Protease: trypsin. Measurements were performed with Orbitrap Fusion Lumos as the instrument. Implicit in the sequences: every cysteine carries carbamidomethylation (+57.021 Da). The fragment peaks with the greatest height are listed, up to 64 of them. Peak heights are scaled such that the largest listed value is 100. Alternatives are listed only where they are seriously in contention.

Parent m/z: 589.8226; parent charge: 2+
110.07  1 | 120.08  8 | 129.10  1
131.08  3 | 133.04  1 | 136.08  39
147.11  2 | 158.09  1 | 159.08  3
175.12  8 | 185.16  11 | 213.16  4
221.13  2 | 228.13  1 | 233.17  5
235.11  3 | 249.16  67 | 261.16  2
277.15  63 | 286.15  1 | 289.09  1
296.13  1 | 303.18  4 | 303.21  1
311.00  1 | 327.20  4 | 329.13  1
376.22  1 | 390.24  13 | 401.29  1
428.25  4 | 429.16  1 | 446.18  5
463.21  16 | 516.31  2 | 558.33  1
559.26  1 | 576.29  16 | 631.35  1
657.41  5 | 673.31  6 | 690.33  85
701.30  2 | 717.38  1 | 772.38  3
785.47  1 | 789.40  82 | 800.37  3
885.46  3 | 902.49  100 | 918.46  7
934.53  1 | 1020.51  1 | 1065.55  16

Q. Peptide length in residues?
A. The peptide is 9 residues long.

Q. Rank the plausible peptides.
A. LYLVNLCQR
Confidence: 0.99

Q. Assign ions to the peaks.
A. 133.04 Imm-C(cam), 136.08 Imm-Y, 158.09 y1-NH3, 175.12 y1, 185.16 LV-CO internal, 213.16 LV internal, 228.13 NL internal, 249.16 a2, 277.15 b2, 286.15 y2-NH3, 289.09 CQ internal, 303.18 y2, 327.20 LVN internal, 376.22 YLV internal, 390.24 b3, 446.18 y3-NH3, 463.21 y3, 559.26 y4-NH3, 576.29 y4, 673.31 y5-NH3, 690.33 y5, 772.38 y6-NH3, 789.40 y6, 885.46 y7-NH3, 902.49 y7, 1065.55 y8

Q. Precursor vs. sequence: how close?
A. The theoretical value, m/z 589.8212, yields a relative error of +2.4 ppm.

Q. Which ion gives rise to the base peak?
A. m/z 902.49 is assigned as y7, that is, the last 7 residues (LVNLCQR), charge 1+.